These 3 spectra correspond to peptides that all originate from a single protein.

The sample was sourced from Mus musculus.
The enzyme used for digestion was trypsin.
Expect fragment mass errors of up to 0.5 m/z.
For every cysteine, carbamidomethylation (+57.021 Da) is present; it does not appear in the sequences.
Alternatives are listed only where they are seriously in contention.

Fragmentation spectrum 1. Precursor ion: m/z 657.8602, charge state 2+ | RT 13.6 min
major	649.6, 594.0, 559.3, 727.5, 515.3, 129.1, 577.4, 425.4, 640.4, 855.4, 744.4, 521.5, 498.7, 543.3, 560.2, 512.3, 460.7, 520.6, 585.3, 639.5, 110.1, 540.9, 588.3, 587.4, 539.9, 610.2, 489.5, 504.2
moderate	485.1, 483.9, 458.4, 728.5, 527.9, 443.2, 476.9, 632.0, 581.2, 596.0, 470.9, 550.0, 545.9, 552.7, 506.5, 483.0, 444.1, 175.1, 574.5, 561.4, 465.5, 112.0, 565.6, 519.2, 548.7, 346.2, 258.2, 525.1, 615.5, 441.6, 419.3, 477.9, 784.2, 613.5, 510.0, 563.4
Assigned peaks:
y3 346.2
y5 588.3
b5 559.3
b7 727.5
b8 855.4
y1-H2O 129.1
y2-NH3 258.2
y4-NH3 443.2
b7 isotope 728.5
Proposed peptides:
  SVRDTPAKNAQK	secure, 99%

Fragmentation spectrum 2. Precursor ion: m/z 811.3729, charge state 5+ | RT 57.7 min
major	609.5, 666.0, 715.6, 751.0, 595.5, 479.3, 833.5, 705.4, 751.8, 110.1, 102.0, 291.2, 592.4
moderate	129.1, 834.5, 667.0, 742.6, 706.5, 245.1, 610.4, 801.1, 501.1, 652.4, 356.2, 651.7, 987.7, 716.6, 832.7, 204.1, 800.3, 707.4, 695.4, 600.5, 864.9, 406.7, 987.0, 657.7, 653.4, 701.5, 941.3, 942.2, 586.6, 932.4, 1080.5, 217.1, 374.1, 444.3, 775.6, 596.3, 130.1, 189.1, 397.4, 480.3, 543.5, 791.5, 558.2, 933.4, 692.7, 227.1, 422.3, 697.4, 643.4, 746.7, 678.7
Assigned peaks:
y2 204.1
y3 291.2
y4 422.3
y5 479.3
y6 592.4
y7 705.4
y8 833.5
y9 932.4
b6 558.2
b7 695.4
b11 1080.5
b12++ 609.5
b13++ 666.0
b14++ 715.6
b15++ 751.0
b16++ 800.3
b17++ 864.9
b19++ 987.0
y1-H2O 129.1
y14++ or y21+++ 775.6
imm H 110.1
y5 isotope 480.3
Proposed peptides:
  CGSGPVHISGQHLVAVEEDAESEDEDEEDVKLLGMSGK	secure, 99%

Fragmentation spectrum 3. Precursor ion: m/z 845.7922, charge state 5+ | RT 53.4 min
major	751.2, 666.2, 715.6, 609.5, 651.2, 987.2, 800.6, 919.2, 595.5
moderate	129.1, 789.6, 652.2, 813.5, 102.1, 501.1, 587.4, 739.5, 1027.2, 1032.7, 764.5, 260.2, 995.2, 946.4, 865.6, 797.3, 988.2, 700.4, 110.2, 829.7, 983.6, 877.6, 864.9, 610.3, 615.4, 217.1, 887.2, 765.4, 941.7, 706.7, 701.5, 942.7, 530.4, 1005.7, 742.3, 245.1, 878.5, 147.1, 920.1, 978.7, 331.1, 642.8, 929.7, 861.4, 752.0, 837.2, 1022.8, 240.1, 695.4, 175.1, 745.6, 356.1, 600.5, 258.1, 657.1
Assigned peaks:
y1 175.1
y6 651.2
y7 764.5
y8 877.6
y9 1005.7
y13++ 739.5
y16++ 919.2
y17++ 983.6
y18++ 1027.2
b7 695.4
b12++ 609.5
b13++ 666.2
b14++ 715.6
b15++ 751.2
b16++ 800.6
b18++ 929.7
b19++ 987.2
b20++ 1022.8
b23+++ or y14++ 797.3
imm H 110.2
Proposed peptides:
  CGSGPVHISGQHLVAVEEDAESEDEDEEDVKLLGM[Oxidation]SGKR	secure, 99%

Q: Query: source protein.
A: Nucleophosmin (Npm1, Q61937).

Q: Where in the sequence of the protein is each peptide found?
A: CGSGPVHISGQHLVAVEEDAESEDEDEEDVKLLGMSGK (104-141), CGSGPVHISGQHLVAVEEDAESEDEDEEDVKLLGMSGKR (104-142), SVRDTPAKNAQK (194-205).

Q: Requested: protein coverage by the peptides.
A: Coverage: 51 of 292 residues, 17%.